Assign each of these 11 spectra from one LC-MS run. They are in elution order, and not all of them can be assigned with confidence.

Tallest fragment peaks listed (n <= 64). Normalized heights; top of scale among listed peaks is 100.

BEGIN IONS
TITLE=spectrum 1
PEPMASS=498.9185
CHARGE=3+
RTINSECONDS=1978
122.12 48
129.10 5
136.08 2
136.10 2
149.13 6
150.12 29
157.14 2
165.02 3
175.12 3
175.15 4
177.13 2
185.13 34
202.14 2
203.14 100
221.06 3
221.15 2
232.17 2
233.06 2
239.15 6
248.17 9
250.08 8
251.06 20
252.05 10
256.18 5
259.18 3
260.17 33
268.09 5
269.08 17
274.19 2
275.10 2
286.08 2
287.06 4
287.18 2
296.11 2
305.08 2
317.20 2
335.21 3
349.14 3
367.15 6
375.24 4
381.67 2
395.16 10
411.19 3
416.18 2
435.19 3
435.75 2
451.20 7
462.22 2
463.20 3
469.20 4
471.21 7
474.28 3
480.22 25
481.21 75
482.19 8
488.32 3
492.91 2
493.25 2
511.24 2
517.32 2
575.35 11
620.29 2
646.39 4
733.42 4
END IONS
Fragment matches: y1 (175.12), y2 (274.19), y3 (375.24), y4 (488.32), y5 (575.35), y6 (646.39), y7 (733.42), y8(2+) (435.75), y9(2+) (511.24), y11(2+) (620.29), b2 (256.18), b4 (474.28), b6(2+) (381.67), b2-NH3 (239.15), b7-H2O(2+) (416.18), parent-H2O(3+) (492.91), parent-NH3(3+) (493.25)
What it could be:
1. VRFAC[+47.9847]HSASLTVR (confidence 40%)

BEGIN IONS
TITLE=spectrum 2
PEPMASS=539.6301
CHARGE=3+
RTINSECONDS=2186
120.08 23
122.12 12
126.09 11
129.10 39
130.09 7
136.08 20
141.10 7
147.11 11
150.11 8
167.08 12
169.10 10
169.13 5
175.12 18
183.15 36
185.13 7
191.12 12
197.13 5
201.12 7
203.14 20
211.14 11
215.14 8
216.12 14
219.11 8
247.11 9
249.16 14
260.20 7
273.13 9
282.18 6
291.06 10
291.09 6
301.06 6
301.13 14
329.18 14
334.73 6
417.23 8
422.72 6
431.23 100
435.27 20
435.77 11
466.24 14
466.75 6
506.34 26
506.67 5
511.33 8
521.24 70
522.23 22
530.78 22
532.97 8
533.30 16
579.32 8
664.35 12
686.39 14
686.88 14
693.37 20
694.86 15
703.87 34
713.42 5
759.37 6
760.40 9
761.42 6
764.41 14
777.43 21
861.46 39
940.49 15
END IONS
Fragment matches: y1 (147.11), y2 (260.20), y11(2+) (703.87), b2 (211.14), y1-H2O (129.10), y1-NH3 (130.09), a2 (183.15), immonium F (120.08), immonium Y (136.08)
What it could be:
1. PIYIQFSNHKELK (confidence 40%)

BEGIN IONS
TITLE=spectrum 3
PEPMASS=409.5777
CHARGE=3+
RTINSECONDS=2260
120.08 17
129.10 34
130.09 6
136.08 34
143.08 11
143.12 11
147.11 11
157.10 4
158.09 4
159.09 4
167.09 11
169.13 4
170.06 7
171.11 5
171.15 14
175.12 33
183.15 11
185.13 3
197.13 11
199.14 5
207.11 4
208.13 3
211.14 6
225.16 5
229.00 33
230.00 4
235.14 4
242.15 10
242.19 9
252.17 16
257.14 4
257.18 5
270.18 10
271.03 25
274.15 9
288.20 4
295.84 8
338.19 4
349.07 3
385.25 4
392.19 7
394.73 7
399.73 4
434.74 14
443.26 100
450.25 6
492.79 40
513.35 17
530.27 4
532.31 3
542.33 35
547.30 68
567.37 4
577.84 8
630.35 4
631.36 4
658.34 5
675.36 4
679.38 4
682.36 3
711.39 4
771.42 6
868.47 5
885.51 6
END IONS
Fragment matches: y1 (175.12), y5 (675.36), y5(2+) (338.19), y6(2+) (394.73), y7 (885.51), y7(2+) (443.26), y8(2+) (492.79), y9(2+) (542.33), y10(2+) (577.84), b2 (143.08), b3 (242.15), y1-NH3 (158.09), y5-NH3 (658.34), y6-NH3 (771.42), y7-NH3 (868.47), y7-NH3(2+) (434.74), internal AVV (270.18), internal PLGTWR (711.39), immonium W (159.09)
What it could be:
1. AAVVPLGTWRR selected as M+1 (confidence 99%)
Modified residues: none
Bonds covered: 7 of 10
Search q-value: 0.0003
Organism: Homo sapiens
Residues the ladder does not order: G7-R10

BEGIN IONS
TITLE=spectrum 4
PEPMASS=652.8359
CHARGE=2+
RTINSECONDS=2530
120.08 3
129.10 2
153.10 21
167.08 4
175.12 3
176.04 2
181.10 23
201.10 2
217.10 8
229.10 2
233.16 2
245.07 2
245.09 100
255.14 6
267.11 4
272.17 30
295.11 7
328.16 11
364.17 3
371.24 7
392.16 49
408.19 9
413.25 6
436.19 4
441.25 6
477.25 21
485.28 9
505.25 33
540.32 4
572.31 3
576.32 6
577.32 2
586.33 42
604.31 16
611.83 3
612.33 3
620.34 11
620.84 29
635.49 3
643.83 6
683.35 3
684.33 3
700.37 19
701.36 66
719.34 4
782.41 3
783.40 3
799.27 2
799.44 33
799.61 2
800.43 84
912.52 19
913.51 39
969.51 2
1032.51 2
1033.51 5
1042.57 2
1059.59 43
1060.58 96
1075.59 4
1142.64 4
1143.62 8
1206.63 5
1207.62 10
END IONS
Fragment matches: y1 (175.12), y2 (272.17), y3 (371.24), y4 (485.28), y5 (586.33), y6 (701.36), y7 (800.43), y8 (913.51), y9 (1060.58), y10 (1207.62), b2 (245.09), b3 (392.16), b4 (505.25), b5 (604.31), b6 (719.34), b9 (1033.51), y2-NH3 (255.14), y6-H2O (683.35), y6-NH3 (684.33), y7-H2O (782.41), y7-NH3 (783.40), y9-H2O (1042.57), y10-CH4SO (1143.62), b2-CH4SO (181.10), b3-CH4SO (328.16), b4-CH4SO (441.25), b9-CH4SO (969.51), a2 (217.10), a3 (364.17), a4 (477.25), a5 (576.32), parent-CH4SO(2+) (620.84), parent-H2O(2+) (643.83), internal M[+15.9949]F-CO (267.11), internal M[+15.9949]F (295.11), internal M[+15.9949]FI (408.19), immonium F (120.08)
What it could be:
1. PM[+15.9949]FIVN[+0.9840]TNVPR (confidence 99%)
Modified residues: oxidation on M2 and deamidation on N6
Error: -1.7 ppm
Bonds covered: 10 of 10
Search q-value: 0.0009
Organism: Homo sapiens
Residues the ladder does not order: none

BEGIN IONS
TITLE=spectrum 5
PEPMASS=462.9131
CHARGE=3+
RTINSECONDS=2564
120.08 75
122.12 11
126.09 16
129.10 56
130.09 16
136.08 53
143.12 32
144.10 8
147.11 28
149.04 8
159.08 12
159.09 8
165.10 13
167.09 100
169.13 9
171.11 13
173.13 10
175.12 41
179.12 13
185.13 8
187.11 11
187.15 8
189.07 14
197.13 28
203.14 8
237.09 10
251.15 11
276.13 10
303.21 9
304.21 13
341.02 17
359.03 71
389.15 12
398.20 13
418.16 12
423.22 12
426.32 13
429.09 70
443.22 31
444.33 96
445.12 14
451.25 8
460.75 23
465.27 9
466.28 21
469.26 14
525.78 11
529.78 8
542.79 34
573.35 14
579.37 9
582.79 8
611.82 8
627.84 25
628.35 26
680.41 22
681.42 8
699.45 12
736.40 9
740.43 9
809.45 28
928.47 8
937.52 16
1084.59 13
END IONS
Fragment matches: y1 (175.12), y2 (303.21), y3 (466.28), y4 (579.37), y5 (680.41), y6 (809.45), y7 (937.52), y7(2+) (469.26), y8 (1084.59), y8(2+) (542.79), y10(2+) (627.84), b2 (189.07), y7-NH3(2+) (460.75), immonium F (120.08), immonium Y (136.08), y10(2+) M+1 (628.35)
What it could be:
1. MGIFQETLYKR selected as M+1 (confidence 99%)
Modified residues: none
Bonds covered: 10 of 10
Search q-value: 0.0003
Organism: Homo sapiens
Residues the ladder does not order: none

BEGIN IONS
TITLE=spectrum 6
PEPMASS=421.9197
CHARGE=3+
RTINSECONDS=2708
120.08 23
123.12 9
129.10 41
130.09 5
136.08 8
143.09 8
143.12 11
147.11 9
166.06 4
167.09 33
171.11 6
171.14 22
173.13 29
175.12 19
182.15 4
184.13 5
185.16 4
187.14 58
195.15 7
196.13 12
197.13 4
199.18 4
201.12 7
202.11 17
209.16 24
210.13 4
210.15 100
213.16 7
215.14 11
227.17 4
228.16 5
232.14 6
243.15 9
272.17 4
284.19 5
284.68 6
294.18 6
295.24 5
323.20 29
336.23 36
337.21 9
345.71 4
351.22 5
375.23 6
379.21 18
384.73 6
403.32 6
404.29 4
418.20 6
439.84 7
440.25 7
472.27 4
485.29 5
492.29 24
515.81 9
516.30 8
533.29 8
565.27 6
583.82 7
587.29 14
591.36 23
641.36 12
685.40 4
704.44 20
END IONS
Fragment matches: y1 (175.12), y2 (232.14), y3 (379.21), y4 (492.29), y5 (591.36), y6 (704.44), b2 (215.14), y9-H2O(2+) (515.81), b2-H2O (197.13), a2 (187.14), immonium F (120.08)
What it could be:
1. TLESKLVLFGR selected as M+1 (confidence 99%)
Modified residues: none
Bonds covered: 7 of 10
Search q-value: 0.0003
Organism: Homo sapiens
Residues the ladder does not order: T1-L2, E3-K5

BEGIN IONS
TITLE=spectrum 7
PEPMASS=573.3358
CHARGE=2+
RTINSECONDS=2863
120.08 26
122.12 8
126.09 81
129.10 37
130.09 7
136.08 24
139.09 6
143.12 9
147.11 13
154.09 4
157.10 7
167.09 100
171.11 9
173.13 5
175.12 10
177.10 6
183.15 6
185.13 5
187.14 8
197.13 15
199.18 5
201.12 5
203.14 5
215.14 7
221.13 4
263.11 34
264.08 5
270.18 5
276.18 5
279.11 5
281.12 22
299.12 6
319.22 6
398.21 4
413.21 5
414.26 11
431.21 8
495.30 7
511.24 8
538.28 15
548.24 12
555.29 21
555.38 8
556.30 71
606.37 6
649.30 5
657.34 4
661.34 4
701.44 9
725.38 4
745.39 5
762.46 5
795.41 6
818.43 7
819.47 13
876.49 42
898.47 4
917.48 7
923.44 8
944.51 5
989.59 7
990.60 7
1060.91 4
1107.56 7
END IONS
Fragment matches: y1 (147.11), y5 (606.37), y7 (762.46), y8 (819.47), y9 (876.49), y10 (989.59), y10(2+) (495.30), b2 (157.10), b3 (270.18), y1-NH3 (130.09), b2-H2O (139.09), a2 (129.10), immonium F (120.08)
What it could be:
1. GVIGGGVFQAIK (confidence 99%)
Modified residues: none
Error: -3.0 ppm
Bonds covered: 6 of 11
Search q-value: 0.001
Organism: Homo sapiens
Termini: one end was not made by the enzyme
Residues the ladder does not order: G1-V2, G6-V7, F8-I11

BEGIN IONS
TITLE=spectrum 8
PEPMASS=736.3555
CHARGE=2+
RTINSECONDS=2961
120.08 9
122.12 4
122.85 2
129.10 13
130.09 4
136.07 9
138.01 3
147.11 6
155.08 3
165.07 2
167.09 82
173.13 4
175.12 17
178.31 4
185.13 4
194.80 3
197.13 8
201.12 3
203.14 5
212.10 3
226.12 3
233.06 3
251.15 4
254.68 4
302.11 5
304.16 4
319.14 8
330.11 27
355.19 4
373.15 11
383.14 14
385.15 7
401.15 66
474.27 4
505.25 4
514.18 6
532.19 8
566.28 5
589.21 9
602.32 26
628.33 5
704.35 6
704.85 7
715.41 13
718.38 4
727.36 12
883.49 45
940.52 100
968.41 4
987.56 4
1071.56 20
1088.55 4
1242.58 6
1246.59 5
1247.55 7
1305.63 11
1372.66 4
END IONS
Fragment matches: y1 (175.12), y2 (304.16), y4 (474.27), y6 (602.32), y7 (715.41), y9 (883.49), y10 (940.52), y11 (1071.56), b2 (233.06), b3 (330.11), b4 (401.15), b5 (532.19), b6 (589.21), b4-H2O (383.14), b5-H2O (514.18), a3 (302.11), a4 (373.15), internal GP (155.08), internal AL (185.13), internal GPA (226.12)
What it could be:
1. [+27.9949]-M[+15.9949]GPAMGPALGAGIER (confidence 85%)
Modified residues: formylation on the N-terminus and oxidation on M1
Error: +0.4 ppm
Bonds covered: 10 of 14
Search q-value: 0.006
Organism: Homo sapiens
Residues the ladder does not order: M1-G2, P7-A8, G10-A11, G12-I13

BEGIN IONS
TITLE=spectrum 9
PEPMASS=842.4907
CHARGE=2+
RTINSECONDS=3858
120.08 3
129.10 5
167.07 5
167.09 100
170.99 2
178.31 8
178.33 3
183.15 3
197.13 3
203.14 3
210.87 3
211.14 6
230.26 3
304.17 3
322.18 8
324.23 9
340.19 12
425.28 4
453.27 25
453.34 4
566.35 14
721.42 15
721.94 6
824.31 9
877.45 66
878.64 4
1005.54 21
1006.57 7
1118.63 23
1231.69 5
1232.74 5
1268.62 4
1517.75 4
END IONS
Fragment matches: y8 (877.45), y9 (1005.54), y10 (1118.63), y13(2+) (721.42), b3 (340.19), b4 (453.27), b5 (566.35), b3-H2O (322.18), a4 (425.28), internal PL-CO (183.15), internal PL (211.14), internal PLI (324.23), immonium F (120.08)
What it could be:
1. [+27.9949]-LTPLILKPFGNSISR (confidence 40%)

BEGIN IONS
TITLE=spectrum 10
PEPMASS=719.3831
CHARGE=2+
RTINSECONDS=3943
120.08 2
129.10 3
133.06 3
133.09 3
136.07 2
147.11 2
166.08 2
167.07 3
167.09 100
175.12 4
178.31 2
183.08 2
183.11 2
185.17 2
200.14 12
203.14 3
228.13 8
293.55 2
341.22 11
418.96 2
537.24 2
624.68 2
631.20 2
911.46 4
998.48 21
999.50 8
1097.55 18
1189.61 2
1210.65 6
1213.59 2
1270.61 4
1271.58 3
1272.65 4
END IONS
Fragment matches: y1 (175.12), y7 (911.46), y8 (998.48), y9 (1097.55), y10 (1210.65), b2 (228.13), b3 (341.22), b9-H2O (999.50), a2 (200.14), immonium F (120.08)
What it could be:
1. NLLVSGW[+3.9949]WGFVR (confidence 20%)
2. NLLVSGWW[+3.9949]GFVR (confidence 20%)
Same sequence; the site is what is uncertain.

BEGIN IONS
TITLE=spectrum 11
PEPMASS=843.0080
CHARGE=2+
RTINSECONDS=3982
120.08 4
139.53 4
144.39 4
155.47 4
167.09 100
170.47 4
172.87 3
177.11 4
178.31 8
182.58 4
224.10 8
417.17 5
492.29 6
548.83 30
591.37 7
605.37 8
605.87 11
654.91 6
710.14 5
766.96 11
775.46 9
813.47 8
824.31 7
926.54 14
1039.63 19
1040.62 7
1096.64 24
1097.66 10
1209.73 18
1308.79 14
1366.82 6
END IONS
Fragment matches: b9 (813.47), b10 (926.54), b11 (1039.63), b12 (1096.64), b12(2+) (548.83), b13 (1209.73), b13(2+) (605.37), b14 (1308.79), b14(2+) (654.91), y15-H2O (1366.82), b17-H2O(2+) (775.46), b13(2+) M+1 (605.87)
What it could be:
1. SRGALGSIALLGLVGTTV (confidence 70%)

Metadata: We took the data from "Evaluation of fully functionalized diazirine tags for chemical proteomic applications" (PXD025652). This sample is of Homo sapiens origin. Enzyme: trypsin. Acquisition: HCD on Orbitrap Fusion Lumos.